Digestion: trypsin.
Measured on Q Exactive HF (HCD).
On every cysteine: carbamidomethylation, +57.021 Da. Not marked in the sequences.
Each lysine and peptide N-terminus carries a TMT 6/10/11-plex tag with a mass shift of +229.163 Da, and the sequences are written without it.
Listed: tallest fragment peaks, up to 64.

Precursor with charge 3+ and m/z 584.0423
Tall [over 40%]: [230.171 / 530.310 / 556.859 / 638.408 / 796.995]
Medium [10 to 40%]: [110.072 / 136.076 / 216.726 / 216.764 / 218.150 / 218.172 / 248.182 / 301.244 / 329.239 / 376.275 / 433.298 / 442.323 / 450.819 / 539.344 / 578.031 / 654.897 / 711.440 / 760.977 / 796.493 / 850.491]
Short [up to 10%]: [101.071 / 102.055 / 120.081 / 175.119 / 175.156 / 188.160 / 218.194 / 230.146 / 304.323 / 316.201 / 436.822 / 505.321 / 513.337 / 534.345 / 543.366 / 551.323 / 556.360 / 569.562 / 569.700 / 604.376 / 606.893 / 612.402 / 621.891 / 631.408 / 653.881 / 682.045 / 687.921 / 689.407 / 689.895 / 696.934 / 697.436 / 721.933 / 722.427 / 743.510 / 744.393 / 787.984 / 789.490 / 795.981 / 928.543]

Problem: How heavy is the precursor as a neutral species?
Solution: Applying (m/z − 1.00728) × 3 yields 1749.105 Da.

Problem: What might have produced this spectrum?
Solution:
* VITKPDVYK: 99%

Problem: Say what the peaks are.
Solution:
376.275: y1
539.344: y2
638.408: y3
850.491: y5
604.376: y6^2
654.897: y7^2
711.440: y8^2
329.239: b1
442.323: b2
543.366: b3
450.819: b4^2
556.859: b6^2
687.921: b8^2
301.244: a1
578.031: prec-H2O^3
136.076: immonium Y
230.171: cleaved tag

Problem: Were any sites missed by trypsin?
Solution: None.